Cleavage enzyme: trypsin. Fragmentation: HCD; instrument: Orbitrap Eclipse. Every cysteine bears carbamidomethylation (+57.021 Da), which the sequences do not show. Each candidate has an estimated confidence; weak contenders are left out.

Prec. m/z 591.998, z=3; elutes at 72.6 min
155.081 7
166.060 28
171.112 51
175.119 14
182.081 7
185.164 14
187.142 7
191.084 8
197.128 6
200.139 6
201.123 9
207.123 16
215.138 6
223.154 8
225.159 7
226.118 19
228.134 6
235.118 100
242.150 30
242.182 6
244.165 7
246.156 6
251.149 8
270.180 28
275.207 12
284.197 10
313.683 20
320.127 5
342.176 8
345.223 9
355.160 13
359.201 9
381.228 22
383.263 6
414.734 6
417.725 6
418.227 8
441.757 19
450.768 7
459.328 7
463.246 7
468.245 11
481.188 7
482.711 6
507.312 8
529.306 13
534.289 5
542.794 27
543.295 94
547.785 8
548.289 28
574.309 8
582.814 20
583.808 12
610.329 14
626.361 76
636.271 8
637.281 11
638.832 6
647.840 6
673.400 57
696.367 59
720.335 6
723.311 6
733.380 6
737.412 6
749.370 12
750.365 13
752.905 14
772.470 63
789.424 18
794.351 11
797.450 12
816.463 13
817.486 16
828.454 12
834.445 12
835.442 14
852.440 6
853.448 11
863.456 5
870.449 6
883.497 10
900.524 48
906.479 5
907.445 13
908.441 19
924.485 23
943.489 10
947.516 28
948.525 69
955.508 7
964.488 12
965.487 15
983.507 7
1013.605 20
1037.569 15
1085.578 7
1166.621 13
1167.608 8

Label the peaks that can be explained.
y_3 +PHK = 381.228, y_5 +TQ = 610.329, y_8 +SQV = 924.485, y_9 +I = 1037.569, y_10 +E = 1166.621, y_10^2 = 583.808, y_11^2 +Q = 647.840, y_12^2 +P = 696.367, y_13^2 +L = 752.905, b_2 +VA = 171.112, b_3 +V = 270.180, b_4 +L = 383.263, b_7 +PQE = 737.412, y_8-H2O = 906.479, y_11-H2O^2 = 638.832, a_3 = 242.182

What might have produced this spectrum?
VAVLPQEISQVTQPHK
Confidence in the match: very strong
Apparently also in the isolation window: HIVLSGGSTMYPGLPSR, charge 3, m/z 591.31; its peaks: y_1 = 175.119, b_2 = 251.149, y_3 = 359.201, y_5 = 529.306, y_6 = 626.361, y_7 = 789.424